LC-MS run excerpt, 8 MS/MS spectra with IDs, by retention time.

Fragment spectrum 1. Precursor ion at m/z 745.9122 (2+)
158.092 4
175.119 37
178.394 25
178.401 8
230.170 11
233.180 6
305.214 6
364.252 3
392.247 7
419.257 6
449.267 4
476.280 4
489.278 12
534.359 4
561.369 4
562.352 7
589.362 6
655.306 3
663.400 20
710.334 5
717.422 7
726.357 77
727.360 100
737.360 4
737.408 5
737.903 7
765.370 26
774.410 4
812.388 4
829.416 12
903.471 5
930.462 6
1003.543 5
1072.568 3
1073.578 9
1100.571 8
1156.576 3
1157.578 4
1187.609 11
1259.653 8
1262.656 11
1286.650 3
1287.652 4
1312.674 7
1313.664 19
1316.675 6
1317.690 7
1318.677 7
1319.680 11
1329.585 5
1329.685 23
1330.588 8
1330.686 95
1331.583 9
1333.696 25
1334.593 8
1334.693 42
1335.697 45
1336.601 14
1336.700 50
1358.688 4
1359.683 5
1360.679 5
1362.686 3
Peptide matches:
  (tmtpro)-NGIQTGAGVVDR (highly likely)
Formula: C56[13C]7H108N18[15N]2O21 | Protein match: Deoxyuridine 5'-triphosphate nucleotidohydrolase (DUT1, P33317) | Observed mass: 1489.810 Da | Order not shown by the fragments: T5-G8, V9-D11
Marked peaks:
158.092 4 y1-NH3
175.119 37 y1
178.394 25 unassigned
178.401 8 unassigned
230.170 11 unassigned
233.180 6 unassigned
305.214 6 tag ion
364.252 3 unassigned
392.247 7 unassigned
419.257 6 b1
449.267 4 unassigned
476.280 4 b2
489.278 12 unassigned
534.359 4 unassigned
561.369 4 a3
562.352 7 unassigned
589.362 6 b3
655.306 3 unassigned
663.400 20 unassigned
710.334 5 unassigned
717.422 7 b4
726.357 77 unassigned
727.360 100 unassigned
737.360 4 unassigned
737.408 5 parent-NH3^2+
737.903 7 parent-NH3^2+ M+1
765.370 26 unassigned
774.410 4 y8
812.388 4 unassigned
829.416 12 unassigned
903.471 5 unassigned
930.462 6 unassigned
1003.543 5 b8
1072.568 3 y11
1073.578 9 unassigned
1100.571 8 unassigned
1156.576 3 unassigned
1157.578 4 unassigned
1187.609 11 unassigned
1259.653 8 unassigned
1262.656 11 unassigned
1286.650 3 unassigned
1287.652 4 unassigned
1312.674 7 unassigned
1313.664 19 unassigned
1316.675 6 unassigned
1317.690 7 unassigned
1318.677 7 unassigned
1319.680 11 unassigned
1329.585 5 unassigned
1329.685 23 unassigned
1330.588 8 unassigned
1330.686 95 unassigned
1331.583 9 unassigned
1333.696 25 unassigned
1334.593 8 unassigned
1334.693 42 unassigned
1335.697 45 unassigned
1336.601 14 unassigned
1336.700 50 unassigned
1358.688 4 unassigned
1359.683 5 unassigned
1360.679 5 unassigned
1362.686 3 unassigned

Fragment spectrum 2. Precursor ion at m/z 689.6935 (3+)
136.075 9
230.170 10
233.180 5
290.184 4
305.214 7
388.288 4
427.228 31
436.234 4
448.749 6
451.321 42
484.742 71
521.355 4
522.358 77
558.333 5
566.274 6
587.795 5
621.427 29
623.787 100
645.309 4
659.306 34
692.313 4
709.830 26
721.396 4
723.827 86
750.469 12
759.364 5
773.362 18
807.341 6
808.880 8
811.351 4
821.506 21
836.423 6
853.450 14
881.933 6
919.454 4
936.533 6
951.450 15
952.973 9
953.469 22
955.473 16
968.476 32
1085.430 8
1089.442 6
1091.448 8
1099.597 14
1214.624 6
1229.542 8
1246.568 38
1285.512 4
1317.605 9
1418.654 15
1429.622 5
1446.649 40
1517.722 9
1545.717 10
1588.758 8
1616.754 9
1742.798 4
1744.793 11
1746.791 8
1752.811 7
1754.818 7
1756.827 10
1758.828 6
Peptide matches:
  (tmtpro)-RNYDDYDAEVAK(tmtpro) (almost certain)
Formula: C78[13C]14H141N19[15N]4O30 | Protein match: Histone H2A.Z-specific chaperone CHZ1 (CHZ1, P40019) | Observed mass: 2066.059 Da | Order not shown by the fragments: R1-D4
Marked peaks:
136.075 9 imm. Y
230.170 10 unassigned
233.180 5 unassigned
290.184 4 unassigned
305.214 7 tag ion
388.288 4 unassigned
427.228 31 b4^2+
436.234 4 unassigned
448.749 6 unassigned
451.321 42 y1
484.742 71 b5^2+
521.355 4 unassigned
522.358 77 y2
558.333 5 b2-NH3
566.274 6 b6^2+
587.795 5 unassigned
621.427 29 y3
623.787 100 b7^2+
645.309 4 unassigned
659.306 34 b8^2+
692.313 4 unassigned
709.830 26 unassigned
721.396 4 b3-NH3
723.827 86 b9^2+
750.469 12 y4
759.364 5 unassigned
773.362 18 b10^2+
807.341 6 unassigned
808.880 8 b11^2+
811.351 4 unassigned
821.506 21 y5
836.423 6 b4-NH3
853.450 14 b4
881.933 6 unassigned
919.454 4 unassigned
936.533 6 y6
951.450 15 b5-NH3
952.973 9 unassigned
953.469 22 unassigned
955.473 16 unassigned
968.476 32 b5
1085.430 8 unassigned
1089.442 6 unassigned
1091.448 8 unassigned
1099.597 14 y7
1214.624 6 y8
1229.542 8 b7-NH3
1246.568 38 b7
1285.512 4 unassigned
1317.605 9 b8
1418.654 15 a9
1429.622 5 b9-NH3
1446.649 40 b9
1517.722 9 a10
1545.717 10 b10
1588.758 8 y11-H2O
1616.754 9 b11
1742.798 4 unassigned
1744.793 11 unassigned
1746.791 8 unassigned
1752.811 7 unassigned
1754.818 7 unassigned
1756.827 10 unassigned
1758.828 6 unassigned

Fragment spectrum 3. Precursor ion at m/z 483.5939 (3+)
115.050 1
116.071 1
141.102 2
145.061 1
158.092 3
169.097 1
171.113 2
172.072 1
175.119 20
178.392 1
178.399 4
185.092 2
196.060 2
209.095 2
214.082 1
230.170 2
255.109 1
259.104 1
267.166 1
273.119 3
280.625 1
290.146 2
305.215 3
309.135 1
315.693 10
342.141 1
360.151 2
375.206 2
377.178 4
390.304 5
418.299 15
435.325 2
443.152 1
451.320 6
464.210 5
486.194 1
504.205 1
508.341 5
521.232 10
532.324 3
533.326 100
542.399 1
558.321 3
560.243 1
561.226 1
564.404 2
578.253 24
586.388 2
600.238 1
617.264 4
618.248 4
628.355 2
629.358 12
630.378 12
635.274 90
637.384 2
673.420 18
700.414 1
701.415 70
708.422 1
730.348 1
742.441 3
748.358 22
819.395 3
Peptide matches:
  (tmtpro)-LDPALGGGSSDR (almost certain)
Formula: C54[13C]7H102N16[15N]2O22 | Protein match: Eukaryotic translation initiation factor 4B (TIF3, P34167) | Observed mass: 1447.760 Da | Order not shown by the fragments: none
Marked peaks:
115.050 1 int GG
116.071 1 unassigned
141.102 2 int PA-CO
145.061 1 int GS
158.092 3 y1-NH3
169.097 1 int PA
171.113 2 int LG
172.072 1 int GGG
175.119 20 y1
178.392 1 unassigned
178.399 4 unassigned
185.092 2 unassigned
196.060 2 unassigned
209.095 2 unassigned
214.082 1 unassigned
230.170 2 unassigned
255.109 1 unassigned
259.104 1 int GGGS
267.166 1 unassigned
273.119 3 y2-NH3
280.625 1 y6-H2O^2+
290.146 2 y2
305.215 3 tag ion
309.135 1 y7-H2O^2+
315.693 10 unassigned
342.141 1 unassigned
360.151 2 y3-NH3
375.206 2 unassigned
377.178 4 y3
390.304 5 a1
418.299 15 b1
435.325 2 unassigned
443.152 1 unassigned
451.320 6 unassigned
464.210 5 y4
486.194 1 unassigned
504.205 1 y5-NH3
508.341 5 unassigned
521.232 10 y5
532.324 3 unassigned
533.326 100 b2
542.399 1 unassigned
558.321 3 unassigned
560.243 1 y6-H2O
561.226 1 y6-NH3
564.404 2 unassigned
578.253 24 y6
586.388 2 unassigned
600.238 1 unassigned
617.264 4 y7-H2O
618.248 4 y7-NH3
628.355 2 unassigned
629.358 12 unassigned
630.378 12 b3
635.274 90 y7
637.384 2 unassigned
673.420 18 a4
700.414 1 unassigned
701.415 70 b4
708.422 1 unassigned
730.348 1 y8-H2O
742.441 3 unassigned
748.358 22 y8
819.395 3 y9

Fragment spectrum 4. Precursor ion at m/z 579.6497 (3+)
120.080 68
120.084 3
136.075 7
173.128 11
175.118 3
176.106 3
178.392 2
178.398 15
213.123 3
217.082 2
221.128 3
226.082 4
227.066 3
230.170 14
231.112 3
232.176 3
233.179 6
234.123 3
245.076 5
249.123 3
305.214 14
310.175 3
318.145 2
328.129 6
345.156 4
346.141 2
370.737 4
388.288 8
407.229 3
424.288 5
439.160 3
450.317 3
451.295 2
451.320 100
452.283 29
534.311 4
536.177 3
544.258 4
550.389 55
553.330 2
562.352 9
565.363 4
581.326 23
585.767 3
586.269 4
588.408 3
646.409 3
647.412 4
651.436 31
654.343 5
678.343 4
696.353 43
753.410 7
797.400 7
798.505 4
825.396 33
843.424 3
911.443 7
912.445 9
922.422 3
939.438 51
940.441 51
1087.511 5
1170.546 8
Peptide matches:
  (tmtpro)-FEDENFTVK(tmtpro) (almost certain)
Formula: C67[13C]14H123N13[15N]4O24 | Protein match: Peptidyl-prolyl cis-trans isomerase CPR6 (CPR6, P53691) | Observed mass: 1735.927 Da | Order not shown by the fragments: none
Marked peaks:
120.080 68 imm. F
120.084 3 unassigned
136.075 7 unassigned
173.128 11 unassigned
175.118 3 unassigned
176.106 3 unassigned
178.392 2 unassigned
178.398 15 unassigned
213.123 3 unassigned
217.082 2 int ED-CO
221.128 3 int FT-CO
226.082 4 unassigned
227.066 3 int ED-H2O
230.170 14 unassigned
231.112 3 int FT-H2O
232.176 3 unassigned
233.179 6 unassigned
234.123 3 unassigned
245.076 5 int ED
249.123 3 int FT
305.214 14 tag ion
310.175 3 unassigned
318.145 2 unassigned
328.129 6 unassigned
345.156 4 unassigned
346.141 2 unassigned
370.737 4 unassigned
388.288 8 unassigned
407.229 3 unassigned
424.288 5 a1
439.160 3 unassigned
450.317 3 unassigned
451.295 2 unassigned
451.320 100 y1
452.283 29 b1
534.311 4 unassigned
536.177 3 unassigned
544.258 4 unassigned
550.389 55 y2
553.330 2 a2
562.352 9 unassigned
565.363 4 unassigned
581.326 23 b2
585.767 3 unassigned
586.269 4 unassigned
588.408 3 unassigned
646.409 3 unassigned
647.412 4 unassigned
651.436 31 y3
654.343 5 unassigned
678.343 4 b3-H2O
696.353 43 b3
753.410 7 unassigned
797.400 7 a4
798.505 4 y4
825.396 33 b4
843.424 3 unassigned
911.443 7 a5
912.445 9 unassigned
922.422 3 unassigned
939.438 51 b5
940.441 51 b5 M+1
1087.511 5 unassigned
1170.546 8 unassigned

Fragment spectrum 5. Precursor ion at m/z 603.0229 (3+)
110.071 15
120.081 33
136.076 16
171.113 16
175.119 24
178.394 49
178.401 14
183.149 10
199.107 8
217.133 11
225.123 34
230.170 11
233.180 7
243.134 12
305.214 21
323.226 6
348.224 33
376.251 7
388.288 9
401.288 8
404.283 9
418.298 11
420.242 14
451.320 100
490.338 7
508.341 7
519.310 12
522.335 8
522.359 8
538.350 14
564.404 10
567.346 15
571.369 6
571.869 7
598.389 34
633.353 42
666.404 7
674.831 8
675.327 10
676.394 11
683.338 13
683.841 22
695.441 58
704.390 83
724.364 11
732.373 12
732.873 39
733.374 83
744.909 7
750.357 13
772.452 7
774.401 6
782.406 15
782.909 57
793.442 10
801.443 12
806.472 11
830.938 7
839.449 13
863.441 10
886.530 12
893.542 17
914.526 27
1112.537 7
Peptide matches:
  (tmtpro)-DVNAPLPTPFK(tmtpro) (almost certain)
Formula: C72[13C]14H137N15[15N]4O22 | Protein match: 26S proteasome regulatory subunit RPN2 (RPN2, P32565) | Observed mass: 1806.047 Da | Order not shown by the fragments: P7-T8
Marked peaks:
110.071 15 unassigned
120.081 33 imm. F
136.076 16 unassigned
171.113 16 unassigned
175.119 24 unassigned
178.394 49 unassigned
178.401 14 unassigned
183.149 10 unassigned
199.107 8 unassigned
217.133 11 unassigned
225.123 34 unassigned
230.170 11 unassigned
233.180 7 unassigned
243.134 12 unassigned
305.214 21 tag ion
323.226 6 unassigned
348.224 33 y3^2+
376.251 7 unassigned
388.288 9 unassigned
401.288 8 unassigned
404.283 9 unassigned
418.298 11 unassigned
420.242 14 b1
451.320 100 y1
490.338 7 unassigned
508.341 7 unassigned
519.310 12 b2
522.335 8 unassigned
522.359 8 unassigned
538.350 14 unassigned
564.404 10 unassigned
567.346 15 unassigned
571.369 6 unassigned
571.869 7 unassigned
598.389 34 y2
633.353 42 b3
666.404 7 unassigned
674.831 8 unassigned
675.327 10 unassigned
676.394 11 a4
683.338 13 unassigned
683.841 22 unassigned
695.441 58 y3
704.390 83 b4
724.364 11 unassigned
732.373 12 unassigned
732.873 39 unassigned
733.374 83 unassigned
744.909 7 unassigned
750.357 13 unassigned
772.452 7 unassigned
774.401 6 unassigned
782.406 15 unassigned
782.909 57 unassigned
793.442 10 unassigned
801.443 12 b5
806.472 11 unassigned
830.938 7 unassigned
839.449 13 unassigned
863.441 10 unassigned
886.530 12 a6
893.542 17 y5
914.526 27 b6
1112.537 7 unassigned

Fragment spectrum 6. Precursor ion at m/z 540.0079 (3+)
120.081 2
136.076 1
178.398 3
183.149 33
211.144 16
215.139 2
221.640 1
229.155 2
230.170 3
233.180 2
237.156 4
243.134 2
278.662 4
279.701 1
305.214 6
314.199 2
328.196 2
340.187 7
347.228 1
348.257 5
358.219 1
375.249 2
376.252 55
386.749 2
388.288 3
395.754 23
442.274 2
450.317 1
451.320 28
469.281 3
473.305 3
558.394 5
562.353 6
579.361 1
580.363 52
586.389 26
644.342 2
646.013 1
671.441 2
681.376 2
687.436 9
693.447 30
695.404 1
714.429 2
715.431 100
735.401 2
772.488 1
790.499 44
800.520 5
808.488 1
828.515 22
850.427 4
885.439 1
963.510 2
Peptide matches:
  (tmtpro)-APIEIPLEK(tmtpro) (almost certain)
Formula: C63[13C]14H130N12[15N]4O20 | Protein match: Protein SCP160 (SCP160, P06105) | Observed mass: 1617.002 Da | Order not shown by the fragments: none
Marked peaks:
120.081 2 unassigned
136.076 1 unassigned
178.398 3 unassigned
183.149 33 int PI-CO
211.144 16 int PI
215.139 2 int IE-CO
221.640 1 unassigned
229.155 2 unassigned
230.170 3 unassigned
233.180 2 unassigned
237.156 4 unassigned
243.134 2 int IE
278.662 4 unassigned
279.701 1 unassigned
305.214 6 tag ion
314.199 2 unassigned
328.196 2 unassigned
340.187 7 int PIE
347.228 1 y3^2+
348.257 5 a1
358.219 1 unassigned
375.249 2 unassigned
376.252 55 b1
386.749 2 y4-H2O^2+
388.288 3 unassigned
395.754 23 y4^2+
442.274 2 unassigned
450.317 1 unassigned
451.320 28 y1
469.281 3 unassigned
473.305 3 b2
558.394 5 a3
562.353 6 y2-H2O
579.361 1 unassigned
580.363 52 y2
586.389 26 b3
644.342 2 unassigned
646.013 1 unassigned
671.441 2 unassigned
681.376 2 unassigned
687.436 9 a4
693.447 30 y3
695.404 1 unassigned
714.429 2 unassigned
715.431 100 b4
735.401 2 unassigned
772.488 1 y4-H2O
790.499 44 y4
800.520 5 a5
808.488 1 unassigned
828.515 22 b5
850.427 4 unassigned
885.439 1 unassigned
963.510 2 unassigned

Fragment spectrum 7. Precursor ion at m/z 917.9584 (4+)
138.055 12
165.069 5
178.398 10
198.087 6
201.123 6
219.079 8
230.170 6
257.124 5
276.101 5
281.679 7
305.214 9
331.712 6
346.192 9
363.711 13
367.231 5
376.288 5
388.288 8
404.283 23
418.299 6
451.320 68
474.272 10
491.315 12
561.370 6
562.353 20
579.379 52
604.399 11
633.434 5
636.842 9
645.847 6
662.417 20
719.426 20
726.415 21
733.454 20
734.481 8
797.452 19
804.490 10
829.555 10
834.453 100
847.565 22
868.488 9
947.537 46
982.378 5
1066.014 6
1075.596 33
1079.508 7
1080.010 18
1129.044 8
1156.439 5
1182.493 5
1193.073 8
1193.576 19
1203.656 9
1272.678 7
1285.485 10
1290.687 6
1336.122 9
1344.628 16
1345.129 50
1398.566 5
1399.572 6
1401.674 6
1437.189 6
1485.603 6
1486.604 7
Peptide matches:
  (tmtpro)-VSLDDLQQSIEEDEDHVQSTDIAAM(ox)QK(tmtpro) (almost certain)
Formula: C141[13C]14H252N36[15N]4O59S | Protein match: Elongation factor 1-beta (EFB1, P32471) | Observed mass: 3667.804 Da | Order not shown by the fragments: I10-H16, S19-D21
Marked peaks:
138.055 12 unassigned
165.069 5 unassigned
178.398 10 unassigned
198.087 6 unassigned
201.123 6 int SL
219.079 8 int AM(ox)
230.170 6 unassigned
257.124 5 int QQ
276.101 5 int M(ox)Q
281.679 7 y2-NH3^2+
305.214 9 tag ion
331.712 6 y3-CH4SO^2+
346.192 9 unassigned
363.711 13 y3^2+
367.231 5 unassigned
376.288 5 a1
388.288 8 unassigned
404.283 23 b1
418.299 6 unassigned
451.320 68 y1
474.272 10 unassigned
491.315 12 b2
561.370 6 y2-H2O
562.353 20 y2-NH3
579.379 52 y2
604.399 11 b3
633.434 5 unassigned
636.842 9 unassigned
645.847 6 unassigned
662.417 20 y3-CH4SO
719.426 20 b4
726.415 21 y3
733.454 20 y4-CH4SO
734.481 8 unassigned
797.452 19 y4
804.490 10 y5-CH4SO
829.555 10 unassigned
834.453 100 b5
847.565 22 unassigned
868.488 9 y5
947.537 46 b6
982.378 5 unassigned
1066.014 6 unassigned
1075.596 33 b7
1079.508 7 b16^2+
1080.010 18 unassigned
1129.044 8 b17^2+
1156.439 5 unassigned
1182.493 5 unassigned
1193.073 8 b18^2+
1193.576 19 b18^2+ M+1
1203.656 9 b8
1272.678 7 b9-H2O
1285.485 10 unassigned
1290.687 6 b9
1336.122 9 b21-NH3^2+
1344.628 16 b21^2+
1345.129 50 b21^2+ M+1
1398.566 5 unassigned
1399.572 6 unassigned
1401.674 6 unassigned
1437.189 6 unassigned
1485.603 6 unassigned
1486.604 7 unassigned

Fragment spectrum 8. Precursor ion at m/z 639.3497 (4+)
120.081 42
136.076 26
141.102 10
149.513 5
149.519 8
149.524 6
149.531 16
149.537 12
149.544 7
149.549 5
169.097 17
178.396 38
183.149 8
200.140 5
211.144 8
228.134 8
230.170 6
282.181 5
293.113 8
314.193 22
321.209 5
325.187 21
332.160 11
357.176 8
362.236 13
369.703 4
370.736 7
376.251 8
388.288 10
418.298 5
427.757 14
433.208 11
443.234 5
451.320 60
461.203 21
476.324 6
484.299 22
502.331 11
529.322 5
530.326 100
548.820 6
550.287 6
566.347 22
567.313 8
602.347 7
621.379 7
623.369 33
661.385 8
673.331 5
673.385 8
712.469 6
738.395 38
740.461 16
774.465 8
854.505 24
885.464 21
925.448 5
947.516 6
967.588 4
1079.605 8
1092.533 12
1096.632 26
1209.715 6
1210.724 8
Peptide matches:
  (tmtpro)-GPAPLNLEIPAYEFDGDK(tmtpro) (almost certain)
Formula: C105[13C]14H182N22[15N]4O35 | Protein match: Cytochrome b-c1 complex subunit Rieske, mitochondrial (RIP1, P08067) | Observed mass: 2553.370 Da | Order not shown by the fragments: P2-A3, P4-L5, P10-E13
Marked peaks:
120.081 42 imm. F
136.076 26 imm. Y
141.102 10 int PA-CO
149.513 5 unassigned
149.519 8 unassigned
149.524 6 unassigned
149.531 16 unassigned
149.537 12 unassigned
149.544 7 unassigned
149.549 5 unassigned
169.097 17 int PA
178.396 38 unassigned
183.149 8 int PL-CO
200.140 5 int LN-CO
211.144 8 int PL
228.134 8 int LN
230.170 6 unassigned
282.181 5 int APL
293.113 8 int YE
314.193 22 unassigned
321.209 5 unassigned
325.187 21 int PLN
332.160 11 int PAY
357.176 8 int NLE
362.236 13 b1
369.703 4 y4^2+
370.736 7 unassigned
376.251 8 unassigned
388.288 10 unassigned
418.298 5 unassigned
427.757 14 unassigned
433.208 11 unassigned
443.234 5 y5^2+
451.320 60 y1
461.203 21 int PAYE
476.324 6 unassigned
484.299 22 unassigned
502.331 11 a3
529.322 5 unassigned
530.326 100 b3
548.820 6 unassigned
550.287 6 unassigned
566.347 22 y2
567.313 8 int PLNLE
602.347 7 unassigned
621.379 7 unassigned
623.369 33 y3
661.385 8 unassigned
673.331 5 y9^2+
673.385 8 unassigned
712.469 6 a5
738.395 38 y4
740.461 16 b5
774.465 8 unassigned
854.505 24 b6
885.464 21 y5
925.448 5 unassigned
947.516 6 unassigned
967.588 4 b7
1079.605 8 b8-NH3
1092.533 12 unassigned
1096.632 26 b8
1209.715 6 b9
1210.724 8 b9 M+1

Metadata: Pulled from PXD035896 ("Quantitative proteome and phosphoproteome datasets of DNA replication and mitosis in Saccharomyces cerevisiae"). Material from Saccharomyces cerevisiae was analysed. The study profiles proteome and phosphoproteome changes during S-phase progression and mitotic arrest in budding yeast. Triplicate cultures were synchronized in G1 with alpha factor and released into fresh medium (harvested at 30 and 40 min, early and late S-phase) or into nocodazole (harvested at 90 min, mitotic arrest). Samples were multiplexed with TMT isobaric tags. Experimental condition: strain: W303; material: cells; genotype: wild type; medium: YEPD (yeast extract, peptone, glucose); method: TMT isobaric labelling. For digestion, trypsin was used. Which fragmentation method? HCD.